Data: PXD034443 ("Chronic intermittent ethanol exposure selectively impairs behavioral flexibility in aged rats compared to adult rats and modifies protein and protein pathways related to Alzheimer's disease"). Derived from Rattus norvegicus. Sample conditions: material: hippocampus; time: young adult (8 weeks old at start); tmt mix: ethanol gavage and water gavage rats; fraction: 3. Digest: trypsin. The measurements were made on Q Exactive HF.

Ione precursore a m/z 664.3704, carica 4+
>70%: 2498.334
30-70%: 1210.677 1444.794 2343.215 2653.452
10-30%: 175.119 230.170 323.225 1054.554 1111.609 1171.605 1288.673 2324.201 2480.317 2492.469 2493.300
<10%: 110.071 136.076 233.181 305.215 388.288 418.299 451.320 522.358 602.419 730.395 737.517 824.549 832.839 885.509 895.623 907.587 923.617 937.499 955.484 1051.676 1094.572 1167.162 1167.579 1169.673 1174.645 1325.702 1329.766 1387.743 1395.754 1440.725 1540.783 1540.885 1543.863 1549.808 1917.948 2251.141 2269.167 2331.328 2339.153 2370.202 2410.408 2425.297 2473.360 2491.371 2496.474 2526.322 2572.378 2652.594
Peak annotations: immonium Y = 136.076; y1 = 175.119; cleaved tag = 305.215; b1 = 737.517; b2 = 824.549; y4 = 885.509; a3 = 895.623; b3 = 923.617; int(PEYK[TMTpro]D) = 937.499; b4 = 1051.676; y6-NH3 = 1094.572; y6 = 1111.609; b12-NH3 2+ = 1174.645; y7 = 1210.677; y8 = 1325.702; b6 = 1329.766; y9 = 1440.725; b7 = 1444.794; b8 = 1543.863; y13 = 1917.948
First choice: [TMTpro]-K[TMTpro]SVQYDDVPEYK[TMTpro]DR
Confidence: high, 99%
Modifications: a TMTpro tag on the N-terminus, a TMTpro tag on K1 and a TMTpro tag on K12; Calculated monoisotopic mass: 2653.4533 Da; Error: -0.3 ppm; Intensity explained: 27%; Bonds covered: 10 of 13; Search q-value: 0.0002; Taxon: Rattus norvegicus